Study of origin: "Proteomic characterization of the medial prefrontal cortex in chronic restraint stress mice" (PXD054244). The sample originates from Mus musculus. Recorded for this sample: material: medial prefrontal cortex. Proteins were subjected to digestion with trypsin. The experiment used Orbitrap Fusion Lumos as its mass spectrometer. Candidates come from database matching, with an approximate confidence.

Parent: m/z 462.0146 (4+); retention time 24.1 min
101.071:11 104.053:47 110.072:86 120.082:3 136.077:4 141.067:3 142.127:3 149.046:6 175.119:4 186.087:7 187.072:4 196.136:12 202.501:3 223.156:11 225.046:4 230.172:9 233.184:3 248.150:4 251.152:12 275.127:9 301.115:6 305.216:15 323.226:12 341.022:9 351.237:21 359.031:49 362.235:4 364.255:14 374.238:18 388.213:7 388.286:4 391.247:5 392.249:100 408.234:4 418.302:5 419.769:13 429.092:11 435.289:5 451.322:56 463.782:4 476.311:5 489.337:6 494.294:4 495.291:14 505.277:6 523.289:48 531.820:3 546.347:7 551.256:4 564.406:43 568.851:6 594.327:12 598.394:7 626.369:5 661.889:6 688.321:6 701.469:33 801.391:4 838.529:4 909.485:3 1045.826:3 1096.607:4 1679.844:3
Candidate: [TMTpro]-SMADGQLHHIK[TMTpro]
Match confidence: 0.99
PTMs: a TMTpro tag on the N-terminus and a TMTpro tag on K11
Calculated monoisotopic mass: 1844.0224 Da
Precursor mass error: +3.7 ppm
Intensity explained: 72%
Taxon: Mus musculus
Order taken from the database: G5-Q6
Annotation:
mz,ion
101.071,imm(Q)
104.053,imm(M)
110.072,imm(H)
186.087,internal-GQ
187.072,internal-AD
223.156,internal-LH-CO
251.152,internal-LH
275.127,internal-HH
301.115,internal-DGQ
305.216,tag ion
351.237,y3++
364.255,a1
388.213,internal-LHH
392.249,b1
419.769,y4++
451.322,y1
476.311,y5++
495.291,a2
505.277,b2-H2O
523.289,b2
531.820,y6-NH3++
564.406,y2
568.851,y7++
594.327,b3
626.369,y8++
661.889,y9++
701.469,y3
838.529,y4